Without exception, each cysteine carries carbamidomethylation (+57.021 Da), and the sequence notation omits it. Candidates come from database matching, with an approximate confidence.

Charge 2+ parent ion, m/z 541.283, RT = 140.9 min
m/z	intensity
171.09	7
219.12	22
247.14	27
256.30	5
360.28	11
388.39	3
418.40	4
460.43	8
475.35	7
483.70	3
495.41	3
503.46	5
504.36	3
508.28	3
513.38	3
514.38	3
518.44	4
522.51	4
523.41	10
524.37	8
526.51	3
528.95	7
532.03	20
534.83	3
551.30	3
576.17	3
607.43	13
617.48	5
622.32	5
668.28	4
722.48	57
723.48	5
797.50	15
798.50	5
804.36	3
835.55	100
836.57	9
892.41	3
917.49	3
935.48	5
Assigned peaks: a2 at 219.12, b2 at 247.14, b3 at 360.28, y7^2+ at 418.40, y4 at 460.43, precursor-18^2+ at 532.03, y5 at 607.43, b5 at 622.32, y6 at 722.48, y6 isotope at 723.48, b7-18 at 804.36, y7 at 835.55, y7 isotope at 836.57, b8-18 at 917.49, b8 at 935.48
Ranking:
1. DMLDFSILK | very strong
Molecular formula: C49H80N10O15S; Calculated mass: 1080.5525 Da; Intensity explained: 70%; Bond coverage: 5 of 8; Neutral mass: 1080.551 Da

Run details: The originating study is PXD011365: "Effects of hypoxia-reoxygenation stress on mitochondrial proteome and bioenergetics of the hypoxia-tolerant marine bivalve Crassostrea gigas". Material from Magallana gigas was analysed. Conditions of this sample: material: gill mitochondria; extract: phosphoprotein-enriched mitochondrial proteins. The digesting enzyme was trypsin. The data were collected using CID fragmentation. Fragments were measured at unit resolution, so match them within 0.5 m/z.